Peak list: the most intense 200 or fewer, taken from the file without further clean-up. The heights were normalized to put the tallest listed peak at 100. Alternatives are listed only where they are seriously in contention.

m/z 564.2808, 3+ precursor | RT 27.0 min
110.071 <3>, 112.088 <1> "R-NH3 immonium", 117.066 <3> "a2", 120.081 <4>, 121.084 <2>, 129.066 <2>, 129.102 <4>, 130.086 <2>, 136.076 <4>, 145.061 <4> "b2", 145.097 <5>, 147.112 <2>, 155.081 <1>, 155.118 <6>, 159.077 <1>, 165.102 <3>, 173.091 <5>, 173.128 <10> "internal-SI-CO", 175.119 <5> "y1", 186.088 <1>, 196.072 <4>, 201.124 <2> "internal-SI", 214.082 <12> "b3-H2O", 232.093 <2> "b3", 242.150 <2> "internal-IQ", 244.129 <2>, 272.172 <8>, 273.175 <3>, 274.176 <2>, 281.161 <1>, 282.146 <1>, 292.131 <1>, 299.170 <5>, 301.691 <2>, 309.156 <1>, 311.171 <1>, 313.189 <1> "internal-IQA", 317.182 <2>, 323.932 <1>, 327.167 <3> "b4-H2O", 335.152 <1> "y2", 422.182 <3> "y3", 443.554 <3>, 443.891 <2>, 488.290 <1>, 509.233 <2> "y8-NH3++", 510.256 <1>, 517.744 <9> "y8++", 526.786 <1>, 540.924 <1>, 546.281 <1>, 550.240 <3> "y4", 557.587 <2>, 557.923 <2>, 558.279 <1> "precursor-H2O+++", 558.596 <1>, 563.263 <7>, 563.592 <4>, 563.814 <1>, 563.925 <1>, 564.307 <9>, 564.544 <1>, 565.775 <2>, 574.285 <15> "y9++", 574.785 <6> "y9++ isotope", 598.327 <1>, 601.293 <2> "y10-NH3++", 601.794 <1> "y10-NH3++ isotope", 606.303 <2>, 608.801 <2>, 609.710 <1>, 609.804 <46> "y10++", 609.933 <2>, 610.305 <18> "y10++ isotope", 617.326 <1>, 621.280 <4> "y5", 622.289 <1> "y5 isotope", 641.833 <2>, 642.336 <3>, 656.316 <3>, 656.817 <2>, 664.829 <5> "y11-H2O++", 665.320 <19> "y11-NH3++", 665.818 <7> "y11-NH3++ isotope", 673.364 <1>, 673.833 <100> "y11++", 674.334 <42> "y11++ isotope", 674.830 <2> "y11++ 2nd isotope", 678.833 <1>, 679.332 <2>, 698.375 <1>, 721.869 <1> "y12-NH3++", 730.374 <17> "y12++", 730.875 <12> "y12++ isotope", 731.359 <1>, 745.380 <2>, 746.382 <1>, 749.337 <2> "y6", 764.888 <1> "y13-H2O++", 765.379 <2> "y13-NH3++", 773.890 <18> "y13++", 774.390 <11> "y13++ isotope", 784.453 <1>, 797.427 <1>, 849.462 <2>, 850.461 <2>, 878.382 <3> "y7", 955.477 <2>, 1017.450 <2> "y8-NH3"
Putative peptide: GSSIQALREQAQSC(cam)R
Chance of being right: 0.99
Calculated monoisotopic mass: 1689.8217 Da
Error: -0.6 ppm
Bond coverage: 13 of 14
Measured neutral mass: 1689.821 Da
Specificity: one end was not made by the enzyme
Order taken from the database: G1-S2

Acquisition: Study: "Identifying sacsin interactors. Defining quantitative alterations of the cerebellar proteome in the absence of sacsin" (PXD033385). Species listed for the study: Homo sapiens and Mus musculus. The sample: strain: C57BL/6; material: cerebellum; genotype: Sacs knockout; extract: whole tissue lysate (8 M urea); method: Orbitrap Exploris 480. Cleavage enzyme: trypsin. For these spectra the fragmentation method was HCD.